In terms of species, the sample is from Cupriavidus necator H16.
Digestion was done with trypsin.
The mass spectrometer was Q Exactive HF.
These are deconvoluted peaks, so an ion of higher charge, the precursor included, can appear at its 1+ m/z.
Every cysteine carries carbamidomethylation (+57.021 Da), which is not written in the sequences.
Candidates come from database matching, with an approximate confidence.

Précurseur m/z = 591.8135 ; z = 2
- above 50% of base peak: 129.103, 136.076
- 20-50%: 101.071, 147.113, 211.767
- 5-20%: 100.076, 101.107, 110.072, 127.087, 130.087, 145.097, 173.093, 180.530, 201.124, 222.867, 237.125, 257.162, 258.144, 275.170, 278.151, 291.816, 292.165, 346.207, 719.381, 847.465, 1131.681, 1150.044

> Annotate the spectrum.
y(1) +K = 147.113 | y(2) +Q = 275.170 | y(3) +A = 346.207 | y(6) +ELM = 719.381 | y(7) +K = 847.465 | b(2) +AT = 173.093 | y(1)-H2O = 129.103 | y(1)-NH3 = 130.087 | y(2)-H2O = 257.162 | y(2)-NH3 = 258.144 | a(2) = 145.097 | internal YK = 292.165 | Q immonium = 101.071 | K immonium = 101.107 | Y immonium = 136.076

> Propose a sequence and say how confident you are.
1. ATYKELMAQK (confidence 99%)

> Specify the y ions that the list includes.
y1, y2, y3, y6 and y7.

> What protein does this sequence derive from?
H-NS histone family protein (PHG180, Q7WXF4), residues 2 to 11.